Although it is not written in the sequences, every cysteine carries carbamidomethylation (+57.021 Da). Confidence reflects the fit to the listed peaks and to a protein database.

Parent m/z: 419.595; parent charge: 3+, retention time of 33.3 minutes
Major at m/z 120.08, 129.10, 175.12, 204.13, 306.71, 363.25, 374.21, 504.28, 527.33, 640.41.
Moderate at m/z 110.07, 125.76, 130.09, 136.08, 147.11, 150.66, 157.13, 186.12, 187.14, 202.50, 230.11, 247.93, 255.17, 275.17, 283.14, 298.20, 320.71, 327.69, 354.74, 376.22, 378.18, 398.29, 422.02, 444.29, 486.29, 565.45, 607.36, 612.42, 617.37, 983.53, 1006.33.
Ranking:
* RLKELIGATAGK (confident, 99%)
PTMs: none | Elemental formula: C55H101N17O16 | Matched intensity: 49% | Protein: Argininosuccinate lyase (ASL, P04424) | Protein positions: 95-106 | Species: Homo sapiens | Order not fixed by the main ion series: R1-K3, G7-A8
Fragment annotation:
129.10  y1-H2O
130.09  y1-NH3
147.11  y1
186.12  y2-H2O
204.13  y2
230.11  internal GAT
255.17  b4-H2O 2+
275.17  y3
320.71  b5 2+
376.22  y4
398.29  b3
504.28  y6
527.33  b4
612.42  a5
617.37  y7
640.41  b5

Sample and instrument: Material from Homo sapiens was analysed. Experimental condition: run type: fraction series; material: kidney cortex biopsy, pooled; fraction: gel slice 13. The protease used was trypsin. The mass spectrometer was Q Exactive HF.